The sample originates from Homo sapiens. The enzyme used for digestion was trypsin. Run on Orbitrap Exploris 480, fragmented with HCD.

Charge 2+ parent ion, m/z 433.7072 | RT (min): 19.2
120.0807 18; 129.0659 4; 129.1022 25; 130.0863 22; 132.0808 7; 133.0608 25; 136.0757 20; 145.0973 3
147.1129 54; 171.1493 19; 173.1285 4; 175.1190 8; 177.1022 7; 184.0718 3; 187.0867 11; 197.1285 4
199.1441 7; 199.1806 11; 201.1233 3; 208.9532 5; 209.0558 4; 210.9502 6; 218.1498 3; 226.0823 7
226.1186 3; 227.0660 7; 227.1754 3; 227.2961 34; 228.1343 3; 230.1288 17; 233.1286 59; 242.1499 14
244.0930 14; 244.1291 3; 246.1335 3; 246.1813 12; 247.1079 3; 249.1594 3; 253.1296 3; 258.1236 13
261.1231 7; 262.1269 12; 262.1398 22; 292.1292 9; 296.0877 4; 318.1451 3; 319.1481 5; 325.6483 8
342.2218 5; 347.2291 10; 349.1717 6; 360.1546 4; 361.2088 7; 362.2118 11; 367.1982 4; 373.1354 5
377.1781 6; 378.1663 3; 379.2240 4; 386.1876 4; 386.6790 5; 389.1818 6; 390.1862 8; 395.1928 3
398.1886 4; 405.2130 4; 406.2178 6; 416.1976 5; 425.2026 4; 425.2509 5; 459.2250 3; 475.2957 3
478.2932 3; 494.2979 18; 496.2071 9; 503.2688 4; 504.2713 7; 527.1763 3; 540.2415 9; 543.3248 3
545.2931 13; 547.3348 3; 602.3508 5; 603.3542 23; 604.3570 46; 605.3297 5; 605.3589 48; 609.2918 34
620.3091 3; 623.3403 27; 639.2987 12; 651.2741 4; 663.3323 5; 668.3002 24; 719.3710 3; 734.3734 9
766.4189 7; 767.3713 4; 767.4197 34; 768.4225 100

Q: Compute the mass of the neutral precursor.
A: The value is 865.400 Da, the product of (m/z − 1.00728) and 2.

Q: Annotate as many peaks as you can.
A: y1 (147.1129); y2 (262.1398); y3 (349.1717); y4 (496.2071); y5 (609.2918); y6²⁺ (398.1886); b2 (258.1236); y1-H2O (129.1022); y1-NH3 (130.0863); y2-H2O (244.1291); y5-CH4SO (545.2931); y6-H2O²⁺ (389.1818); a2 (230.1288)

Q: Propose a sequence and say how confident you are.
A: AWLM(+15.99)SDK (very high)

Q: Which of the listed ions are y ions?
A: y1, y2, y3, y4, y5 and y6.

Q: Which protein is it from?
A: Mannosyl-oligosaccharide 1,2-alpha-mannosidase IA (MAN1A1, P33908), residues 422 to 428; number of other genes with the same peptide: 1.

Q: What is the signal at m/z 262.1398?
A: Ion y2 is the peak at m/z 262.1398: the last 2 residues (DK), charge 1+.